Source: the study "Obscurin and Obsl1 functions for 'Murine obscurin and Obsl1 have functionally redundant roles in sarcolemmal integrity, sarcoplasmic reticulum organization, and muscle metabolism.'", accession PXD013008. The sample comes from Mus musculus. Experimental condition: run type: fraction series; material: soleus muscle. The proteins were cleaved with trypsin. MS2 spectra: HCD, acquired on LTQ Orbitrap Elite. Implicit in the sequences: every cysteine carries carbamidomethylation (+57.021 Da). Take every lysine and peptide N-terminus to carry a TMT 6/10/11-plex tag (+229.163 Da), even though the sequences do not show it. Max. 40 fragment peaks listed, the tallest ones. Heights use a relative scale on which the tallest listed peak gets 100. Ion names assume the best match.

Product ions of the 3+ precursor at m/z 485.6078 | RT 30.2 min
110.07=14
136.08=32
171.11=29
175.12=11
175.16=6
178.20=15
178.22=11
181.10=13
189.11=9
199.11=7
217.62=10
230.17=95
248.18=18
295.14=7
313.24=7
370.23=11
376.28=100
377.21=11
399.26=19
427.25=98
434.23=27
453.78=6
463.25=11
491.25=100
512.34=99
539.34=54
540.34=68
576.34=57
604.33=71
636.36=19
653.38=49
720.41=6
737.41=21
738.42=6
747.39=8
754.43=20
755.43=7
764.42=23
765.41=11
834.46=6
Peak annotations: 136.08 [imm. Y] | 171.11 [internal GI] | 181.10 [internal PT-H2O] | 199.11 [internal PT] | 230.17 [whole tag] | 370.23 [b(2)-CH4SO] | 376.28 [y(1)] | 377.21 [b(1)] | 427.25 [b(3)-CH4SO] | 434.23 [b(2)] | 463.25 [a(3)] | 491.25 [b(3)] | 539.34 [y(2)] | 540.34 [b(4)-CH4SO] | 576.34 [a(4)] | 604.33 [b(4)] | 636.36 [y(3)-NH3] | 653.38 [y(3)] | 737.41 [y(4)-NH3] | 754.43 [y(4)] | 834.46 [y(5)-NH3]
ID: M(+15.99)GGIPTNYK (99%)
Modifications: oxidation on M1; Elemental formula: C59[13C]8H109N13[15N]2O18S; Calculated mass: 1453.8005 Da; Precursor error: +0.7 ppm; Bonds covered: 8 of 8; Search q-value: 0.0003; Taxon: Mus musculus